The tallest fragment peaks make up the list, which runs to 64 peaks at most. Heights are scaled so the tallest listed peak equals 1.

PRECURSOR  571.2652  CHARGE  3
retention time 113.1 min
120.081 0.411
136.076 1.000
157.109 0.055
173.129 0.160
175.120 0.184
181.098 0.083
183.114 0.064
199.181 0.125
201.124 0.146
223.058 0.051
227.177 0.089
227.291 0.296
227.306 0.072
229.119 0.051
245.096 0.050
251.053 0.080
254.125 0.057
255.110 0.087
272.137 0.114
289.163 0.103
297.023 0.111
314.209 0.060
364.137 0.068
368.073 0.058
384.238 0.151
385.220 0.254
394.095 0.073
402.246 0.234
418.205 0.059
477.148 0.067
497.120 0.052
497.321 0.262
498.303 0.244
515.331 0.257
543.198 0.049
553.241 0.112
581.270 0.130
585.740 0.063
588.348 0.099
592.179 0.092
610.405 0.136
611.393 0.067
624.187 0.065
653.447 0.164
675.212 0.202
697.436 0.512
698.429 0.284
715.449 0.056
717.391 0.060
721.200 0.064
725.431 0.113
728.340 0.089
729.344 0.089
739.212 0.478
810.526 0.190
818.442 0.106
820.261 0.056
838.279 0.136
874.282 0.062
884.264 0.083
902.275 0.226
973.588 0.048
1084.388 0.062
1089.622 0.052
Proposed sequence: M(+15.99)PC(+45.99)TEDYLS(-18.01)LILNR
Chance of being right: 0.45
Alternative assignments: anything else (0.55)
Observed mass: 1710.774 Da
Labelled peaks: y1 (175.120), y2 (289.163), y3 (402.246), y4 (515.331), y6 (697.436), y7 (810.526), y8 (973.588), b2 (245.096), b3 (394.095), b5 (624.187), b6 (739.212), b7 (902.275), b9 (1084.388), y1-H2O (157.109), y2-NH3 (272.137), y3-H2O (384.238), y3-NH3 (385.220), y4-H2O (497.321), y4-NH3 (498.303), y5-NH3 (611.393), b2-CH4SO (181.098), b6-CH4SO (675.212), b6-H2O (721.200), b7-CH4SO (838.279), b7-H2O (884.264), a7 (874.282), int(LS(-18.01)) (183.114), int(LI-CO) (199.181), int(C(+45.99)T-CO) (223.058), int(LI) (227.177), int(C(+45.99)T) (251.053), int(PC(+45.99)TE) (477.148), int(PC(+45.99)TED) (592.179), immonium Y (136.076)

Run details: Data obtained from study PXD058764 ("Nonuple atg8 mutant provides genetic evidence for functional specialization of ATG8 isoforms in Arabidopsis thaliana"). The biological material was derived from Arabidopsis thaliana. Digestion enzyme: trypsin. For these measurements the instrument was Orbitrap Exploris 480 and fragmentation was done by HCD.